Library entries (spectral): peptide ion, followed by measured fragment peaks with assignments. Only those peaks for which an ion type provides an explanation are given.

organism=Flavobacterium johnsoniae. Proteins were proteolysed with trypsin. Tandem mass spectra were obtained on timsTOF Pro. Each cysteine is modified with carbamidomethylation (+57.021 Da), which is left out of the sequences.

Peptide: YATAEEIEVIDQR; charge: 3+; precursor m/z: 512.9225
303.179 14 y2
407.194 11 b4
418.205 40 y3
431.176 26 int(TAEE)
531.287 100 y4
630.356 71 y5
637.283 9 a6
647.258 12 b6-H2O
665.273 24 b6
741.386 17 y6-H2O
759.410 29 y6
778.361 22 b7
Est. probability: 0.99

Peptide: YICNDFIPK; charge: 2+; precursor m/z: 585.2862
249.159 44 a2
277.150 11 b2
390.104 14 int(CND)
504.313 10 y4
537.174 25 int(CNDF)
813.322 7 b6
893.411 100 y7
1006.511 14 y8
Est. probability: 0.98

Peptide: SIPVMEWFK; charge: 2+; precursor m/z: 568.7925
294.181 35 y2
480.258 30 y3
609.313 29 y4
740.346 100 y5
839.418 36 y6
936.465 37 y7
Est. probability: 0.99